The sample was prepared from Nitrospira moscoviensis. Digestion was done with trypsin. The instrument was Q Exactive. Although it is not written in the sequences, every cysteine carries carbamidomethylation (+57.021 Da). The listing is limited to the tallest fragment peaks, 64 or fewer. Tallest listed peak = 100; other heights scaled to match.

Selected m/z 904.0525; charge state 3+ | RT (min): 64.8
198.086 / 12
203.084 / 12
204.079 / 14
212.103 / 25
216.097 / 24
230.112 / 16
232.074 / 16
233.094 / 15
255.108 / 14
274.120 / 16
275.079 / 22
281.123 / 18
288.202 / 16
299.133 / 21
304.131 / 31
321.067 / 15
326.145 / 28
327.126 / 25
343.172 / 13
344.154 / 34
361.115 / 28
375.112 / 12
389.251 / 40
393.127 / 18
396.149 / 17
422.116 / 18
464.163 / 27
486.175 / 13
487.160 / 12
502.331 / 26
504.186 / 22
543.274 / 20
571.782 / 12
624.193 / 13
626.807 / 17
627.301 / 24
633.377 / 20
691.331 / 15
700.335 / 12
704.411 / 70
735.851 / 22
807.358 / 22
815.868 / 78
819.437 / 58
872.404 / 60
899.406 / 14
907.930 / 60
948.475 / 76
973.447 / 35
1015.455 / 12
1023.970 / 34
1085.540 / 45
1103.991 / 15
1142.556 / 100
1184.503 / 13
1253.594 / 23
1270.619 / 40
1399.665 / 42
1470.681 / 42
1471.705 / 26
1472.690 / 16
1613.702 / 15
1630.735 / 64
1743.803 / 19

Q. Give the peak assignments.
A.
TN-H2O internal	198.09
MA internal	203.08
CA-CO internal	204.08
b3-H2O	212.10
TN internal	216.10
b3	230.11
CA internal	232.07
TM internal	233.09
IC internal	274.12
NC internal	275.08
y2	288.20
TMA internal	304.13
CC internal	321.07
b4-H2O	326.15
b4-NH3	327.13
b4	344.15
CAE internal	361.12
CTM-H2O internal	375.11
y3	389.25
CTM internal	393.13
CCT internal	422.12
CTMA internal	464.16
b5-H2O	486.18
b5-NH3	487.16
y4	502.33
b5	504.19
y9 2+	543.27
y10 2+	571.78
y11-H2O 2+	626.81
y11-NH3 2+	627.30
y5	633.38
y12-H2O 2+	691.33
y12 2+	700.34
y6	704.41
y13 2+	735.85
y14-NH3 2+	807.36
y14 2+	815.87
y7	819.44
y15 2+	872.40
y16-NH3 2+	899.41
y16 2+	907.93
y8	948.48
y17 2+	973.45
y18-NH3 2+	1015.46
y18 2+	1023.97
y9	1085.54
y19 2+	1103.99
y10	1142.56
y11-NH3	1253.59
y11	1270.62
y12	1399.67
y13	1470.68
y14-NH3	1613.70
y14	1630.74
y15	1743.80

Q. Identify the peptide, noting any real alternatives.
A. AGTNCCTMAICAEQGHEDAMLTIR
Confidence: 0.99